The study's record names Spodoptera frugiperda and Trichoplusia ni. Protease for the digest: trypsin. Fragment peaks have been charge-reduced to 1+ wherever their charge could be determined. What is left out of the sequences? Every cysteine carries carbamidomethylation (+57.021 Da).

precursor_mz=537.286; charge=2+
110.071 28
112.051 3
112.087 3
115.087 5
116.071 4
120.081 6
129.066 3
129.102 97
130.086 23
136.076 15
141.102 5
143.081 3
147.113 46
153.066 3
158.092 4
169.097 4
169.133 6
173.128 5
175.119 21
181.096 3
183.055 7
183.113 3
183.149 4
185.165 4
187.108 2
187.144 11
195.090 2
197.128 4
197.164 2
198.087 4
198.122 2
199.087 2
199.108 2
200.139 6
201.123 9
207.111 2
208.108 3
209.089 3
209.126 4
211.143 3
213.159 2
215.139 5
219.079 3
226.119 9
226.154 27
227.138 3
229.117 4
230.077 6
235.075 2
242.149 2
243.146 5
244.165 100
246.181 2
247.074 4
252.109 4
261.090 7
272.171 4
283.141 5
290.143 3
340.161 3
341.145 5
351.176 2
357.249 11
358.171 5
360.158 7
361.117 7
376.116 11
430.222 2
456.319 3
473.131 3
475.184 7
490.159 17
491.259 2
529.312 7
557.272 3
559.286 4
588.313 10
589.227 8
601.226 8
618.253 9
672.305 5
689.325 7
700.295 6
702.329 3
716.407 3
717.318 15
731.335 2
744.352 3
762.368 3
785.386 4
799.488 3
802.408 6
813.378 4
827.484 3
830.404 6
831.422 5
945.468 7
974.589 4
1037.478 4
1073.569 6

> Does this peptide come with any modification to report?
Negative.

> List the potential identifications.
KNDMEVLPK
Certainty: 99%
Could also be: none in contention

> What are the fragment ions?
147.113 -> y_1, 244.165 -> y_2, 357.249 -> y_3, 456.319 -> y_4, 831.422 -> y_7, 945.468 -> y_8, 243.146 -> b_2, 358.171 -> b_3, 618.253 -> b_5, 717.318 -> b_6, 830.404 -> b_7, 129.102 -> y_1-H2O, 130.086 -> y_1-NH3, 226.154 -> y_2-H2O, 227.138 -> y_2-NH3, 226.119 -> b_2-NH3, 340.161 -> b_3-H2O, 341.145 -> b_3-NH3, 601.226 -> b_5-NH3, 700.295 -> b_6-NH3, 813.378 -> b_7-NH3, 689.325 -> a_6, 802.408 -> a_7, 1073.569 -> precursor, 360.158 -> int. MEV, 361.117 -> int. NDM, 376.116 -> int. DME, 475.184 -> int. DMEV, 490.159 -> int. NDME

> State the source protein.
Deoxynucleotidyltransferase terminal-interacting protein 2 (LOC118262872, A0A9R0CV90, Spodoptera frugiperda), residues 195 to 203 (other genes whose proteins hold it: 2).

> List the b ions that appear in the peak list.
b2, b3, b5, b6 and b7.